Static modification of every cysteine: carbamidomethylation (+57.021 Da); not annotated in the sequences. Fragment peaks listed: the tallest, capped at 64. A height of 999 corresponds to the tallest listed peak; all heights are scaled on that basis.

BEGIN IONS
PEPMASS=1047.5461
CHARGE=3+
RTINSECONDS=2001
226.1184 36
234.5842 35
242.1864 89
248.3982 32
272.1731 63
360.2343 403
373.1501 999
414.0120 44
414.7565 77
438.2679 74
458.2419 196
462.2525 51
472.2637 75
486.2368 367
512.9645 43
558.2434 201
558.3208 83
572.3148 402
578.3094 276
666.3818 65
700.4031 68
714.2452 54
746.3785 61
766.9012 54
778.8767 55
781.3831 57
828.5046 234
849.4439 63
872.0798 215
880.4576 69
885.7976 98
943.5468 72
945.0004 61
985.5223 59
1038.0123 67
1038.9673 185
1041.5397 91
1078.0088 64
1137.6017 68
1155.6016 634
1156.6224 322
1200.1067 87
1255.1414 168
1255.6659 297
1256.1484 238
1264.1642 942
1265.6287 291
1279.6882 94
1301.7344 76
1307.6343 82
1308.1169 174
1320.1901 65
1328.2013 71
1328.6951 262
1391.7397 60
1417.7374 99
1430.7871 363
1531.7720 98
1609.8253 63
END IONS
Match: GEWIKPGAIVIDCGINYVPDDKKPN(deam)GRK
Assignment confidence: 90%
Calculated monoisotopic mass: 3139.6125 Da; Precursor mass error: +1.3 ppm; Bond coverage: 13 of 27; Organism: Homo sapiens; Precursor neutral mass: 3139.616 Da
Ions assigned: 226.1184 = PGA internal | 242.1864 = IK internal | 360.2343 = y3 | 373.1501 = b3 | 414.7565 = y7++ | 438.2679 = PGAIV internal | 458.2419 = y4-NH3 | 472.2637 = y8++ | 486.2368 = b4 | 572.3148 = y5 | 578.3094 = y10++ | 700.4031 = y6 | 828.5046 = y7 | 943.5468 = y8 | 985.5223 = y26+++ | 1041.5397 = precursor-H2O+++ | 1137.6017 = y10-H2O | 1155.6016 = y10 | 1255.1414 = y23-H2O++ | 1264.1642 = y23++ | 1279.6882 = b12 | 1328.2013 = y24++ | 1417.7374 = y12 | 1531.7720 = y13 | 1609.8253 = b15

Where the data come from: The sample was prepared from Homo sapiens. The sample: run type: fraction series; strain: MHCC97H; material: cells; health: hepatocellular carcinoma; method: Q Exactive, data-dependent LC-MS/MS; fraction: fraction 10. Ions fragmented via HCD.